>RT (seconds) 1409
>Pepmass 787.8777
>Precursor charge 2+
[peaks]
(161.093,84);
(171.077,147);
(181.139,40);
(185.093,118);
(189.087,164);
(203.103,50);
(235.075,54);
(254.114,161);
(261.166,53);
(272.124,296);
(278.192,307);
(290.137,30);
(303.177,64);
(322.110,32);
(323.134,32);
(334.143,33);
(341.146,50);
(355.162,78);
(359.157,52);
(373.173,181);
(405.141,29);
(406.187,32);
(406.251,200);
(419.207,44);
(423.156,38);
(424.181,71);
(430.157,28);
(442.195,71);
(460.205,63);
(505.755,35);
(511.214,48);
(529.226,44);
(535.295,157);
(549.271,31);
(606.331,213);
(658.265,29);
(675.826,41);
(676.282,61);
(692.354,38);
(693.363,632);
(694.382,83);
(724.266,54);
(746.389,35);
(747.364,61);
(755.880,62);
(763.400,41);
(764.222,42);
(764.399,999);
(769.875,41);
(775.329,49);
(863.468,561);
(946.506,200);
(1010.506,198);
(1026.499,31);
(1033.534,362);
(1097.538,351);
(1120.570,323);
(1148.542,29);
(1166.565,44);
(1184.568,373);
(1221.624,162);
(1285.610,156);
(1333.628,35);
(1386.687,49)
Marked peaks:
181.139 y1 +R(+6)
278.192 y2 +P
406.251 y3 +Q
535.295 y4 +E
606.331 y5 +A
693.363 y6 +S
764.399 y7 +A
863.468 y8 +V
1010.506 y9 +M(ox)
505.755 y9++
1097.538 y10 +S
549.271 y10++
1184.568 y11 +S
1285.610 y12 +T
189.087 b2 +TS
290.137 b3 +T
261.166 y2-NH3
746.389 y7-H2O
946.506 y9-CH4SO
1033.534 y10-CH4SO
1120.570 y11-CH4SO
1166.565 y11-H2O
1221.624 y12-CH4SO
171.077 b2-H2O
272.124 b3-H2O
373.173 b4-H2O
460.205 b5-H2O
161.093 a2
755.880 prec-CH4SO++
185.093 internal TT-H2O
203.103 internal TT
235.075 internal SM(ox)
322.110 internal SSM(ox)
334.143 internal SM(ox)V
355.162 internal EQP
359.157 internal ASAE
423.156 internal TSSM(ox)
Match: TSTTSSM(ox)VASAEQPR(+6)
P(correct): 99%
Monoisotopic mass: 1573.7349 Da; Precursor mass error: +3.8 ppm; Matched intensity: 84%; Cleavages seen: 13 of 14; Measured neutral mass: 1573.741 Da; Order taken from the database: T1-S2

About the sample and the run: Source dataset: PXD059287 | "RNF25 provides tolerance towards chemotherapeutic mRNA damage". The biological source of the sample is Homo sapiens. The protease used was trypsin. Instrument: Q Exactive Plus; fragmentation: HCD.